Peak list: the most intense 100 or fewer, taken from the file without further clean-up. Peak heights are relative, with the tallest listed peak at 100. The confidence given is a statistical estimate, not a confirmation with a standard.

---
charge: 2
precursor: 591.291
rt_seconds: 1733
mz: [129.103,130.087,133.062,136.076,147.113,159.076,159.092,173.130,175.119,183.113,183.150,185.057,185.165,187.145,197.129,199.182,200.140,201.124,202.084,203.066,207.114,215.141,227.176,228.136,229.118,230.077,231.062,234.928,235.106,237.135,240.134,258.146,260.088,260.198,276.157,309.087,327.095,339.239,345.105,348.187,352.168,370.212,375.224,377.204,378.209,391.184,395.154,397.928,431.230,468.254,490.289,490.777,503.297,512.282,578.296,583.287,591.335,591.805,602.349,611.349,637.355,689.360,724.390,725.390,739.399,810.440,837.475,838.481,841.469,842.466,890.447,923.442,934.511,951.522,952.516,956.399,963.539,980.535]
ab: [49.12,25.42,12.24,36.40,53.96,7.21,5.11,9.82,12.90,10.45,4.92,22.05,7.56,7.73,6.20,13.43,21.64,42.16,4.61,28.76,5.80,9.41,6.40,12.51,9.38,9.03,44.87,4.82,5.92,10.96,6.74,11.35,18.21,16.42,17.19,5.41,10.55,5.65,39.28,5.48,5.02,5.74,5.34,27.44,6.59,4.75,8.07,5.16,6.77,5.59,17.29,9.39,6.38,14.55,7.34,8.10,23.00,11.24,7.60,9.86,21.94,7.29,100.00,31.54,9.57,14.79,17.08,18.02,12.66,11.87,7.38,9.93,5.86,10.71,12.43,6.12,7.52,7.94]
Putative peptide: DDNISFLTEK
Confidence: very strong
Explained intensity: 59%
Cleavages seen: 8 of 9
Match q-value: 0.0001
Order not shown by the fragments: none
Interpreted peaks:
  724.390 y6
  147.113 y1
  129.103 y1-H2O
  231.062 b2
  201.124 internal IS
  345.105 b3
  725.390 y6 M+1
  203.066 a2
  377.204 y3
  130.087 y1-NH3
  637.355 y5
  200.140 internal NI-CO
  838.481 y7 M+1
  490.289 y4
  276.157 y2
  837.475 y7
  228.136 internal NI
  258.146 y2-H2O
  951.522 y8
  327.095 b3-H2O
  183.113 internal IS-H2O
  173.130 internal IS-CO
  215.141 internal LT
  230.077 internal DN
  187.145 internal LT-CO
  378.209 y3 M+1
  197.129 internal LT-H2O
  235.106 internal SF
  207.114 internal SF-CO
  202.084 internal DN-CO

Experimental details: Sample details: organism: Plasmodium falciparum; strain: NF54; extract: streptavidin pull-down of biotinylated proteins; method: nanoLC-MS/MS Orbitrap Exploris 480 DDA positive mode. enzyme=trypsin. Fragmentation used: HCD.